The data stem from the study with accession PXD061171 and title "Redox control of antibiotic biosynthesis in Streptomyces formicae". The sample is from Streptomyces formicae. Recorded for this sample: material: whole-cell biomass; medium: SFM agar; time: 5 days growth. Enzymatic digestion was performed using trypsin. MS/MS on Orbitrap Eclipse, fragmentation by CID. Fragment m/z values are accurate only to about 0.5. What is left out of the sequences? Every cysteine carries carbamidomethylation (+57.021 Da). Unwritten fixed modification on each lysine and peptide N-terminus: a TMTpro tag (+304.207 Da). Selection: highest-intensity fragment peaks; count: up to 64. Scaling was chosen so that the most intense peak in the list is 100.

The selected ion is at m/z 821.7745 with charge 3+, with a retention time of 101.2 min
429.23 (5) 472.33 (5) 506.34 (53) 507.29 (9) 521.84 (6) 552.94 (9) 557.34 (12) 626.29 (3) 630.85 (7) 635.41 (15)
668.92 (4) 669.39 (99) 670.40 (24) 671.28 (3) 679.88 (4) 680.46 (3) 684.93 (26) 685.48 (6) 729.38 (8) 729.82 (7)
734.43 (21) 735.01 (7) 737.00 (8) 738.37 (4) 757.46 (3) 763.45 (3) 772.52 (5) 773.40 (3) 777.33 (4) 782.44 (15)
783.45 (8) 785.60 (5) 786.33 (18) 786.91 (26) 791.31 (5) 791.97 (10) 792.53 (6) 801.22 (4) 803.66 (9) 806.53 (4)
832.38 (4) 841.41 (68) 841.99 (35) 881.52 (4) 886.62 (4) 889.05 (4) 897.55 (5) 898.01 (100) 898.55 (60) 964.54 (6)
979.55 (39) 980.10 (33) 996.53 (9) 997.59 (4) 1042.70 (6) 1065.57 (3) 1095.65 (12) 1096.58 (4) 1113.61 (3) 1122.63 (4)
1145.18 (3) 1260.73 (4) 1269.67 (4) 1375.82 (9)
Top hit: IEGTTSATGFVVDVLYPYAR [confident, 99%]
Molecular formula: C107[13C]7H176N24[15N]2O34
Monoisotopic mass: 2462.3018 Da
Precursor mass error: -0.0 ppm
Intensity explained: 63%
Bonds covered: 13 of 19
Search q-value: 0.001
Protein: Multifunctional fusion protein (mtnB, A0A291Q4R2)
Location: 20-39
Organism: Streptomyces formicae
Neutral mass: 2462.302 Da
Termini: one end was not made by the enzyme
Stretches of unproven order: I1-T5, P17-A19
Peak labels: {"506.34": "y4", "669.39": "y5 +Y", "782.44": "y6 +L", "881.52": "y7 +V", "996.53": "y8 +D", "1095.65": "y9 +V", "786.33": "y14^2", "806.53": "b5", "964.54": "b7 +SA", "1065.57": "b8 +T", "1122.63": "b9 +G", "1269.67": "b10 +F", "635.41": "b10^2", "684.93": "b11^2 +V", "734.43": "b12^2 +V", "791.97": "b13^2 +D", "841.41": "b14^2 +V", "898.01": "b15^2 +L", "979.55": "b16^2 +Y", "1145.18": "b19^2 +PYA", "889.05": "b15-H2O^2", "507.29": "y4 iso1", "670.40": "y5 iso1", "783.45": "y6 iso1", "997.59": "y8 iso1", "1096.58": "y9 iso1"}